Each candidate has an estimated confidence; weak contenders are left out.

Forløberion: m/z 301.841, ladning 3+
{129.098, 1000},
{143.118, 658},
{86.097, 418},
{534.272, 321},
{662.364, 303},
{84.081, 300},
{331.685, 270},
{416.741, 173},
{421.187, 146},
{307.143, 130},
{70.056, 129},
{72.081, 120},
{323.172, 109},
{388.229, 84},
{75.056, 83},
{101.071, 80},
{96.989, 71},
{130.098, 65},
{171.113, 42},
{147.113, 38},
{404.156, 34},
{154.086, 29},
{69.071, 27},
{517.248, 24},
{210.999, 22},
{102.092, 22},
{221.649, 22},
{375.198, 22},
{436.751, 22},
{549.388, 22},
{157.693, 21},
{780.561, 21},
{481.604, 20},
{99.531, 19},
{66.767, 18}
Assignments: 147.113 y1 +K, 307.143 y2 +C[Carbamidomethyl], 421.187 y3 +N, 534.272 y4 +I, 662.364 y5 +K, 331.685 y5++, 388.229 y6++ +I, 416.741 y7++ +G, 404.156 y3-NH3, 517.248 y4-NH3, 323.172 y5-NH3++, 101.071 a2, 143.118 internal GI-CO, 171.113 internal GI, 84.081 imm. K-NH3, 86.097 imm. L/I
Peptide: AGIKINC[Carbamidomethyl]K [firm]
Elemental formula: C38H70N12O11S
Share of listed intensity explained: 64%
Bond coverage: 7 of 7

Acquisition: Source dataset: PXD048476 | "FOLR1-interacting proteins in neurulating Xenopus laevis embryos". Material from Xenopus laevis was analysed. Stage 16 embryo lysates; FOLR1 immunoprecipitation with cross-linked protein G beads; short SDS-PAGE run; in-gel trypsin digestion; nanoLC C18 separation on Q Exactive Plus; top 15 HCD data-dependent acquisition; X! Tandem search. Digestion enzyme: trypsin.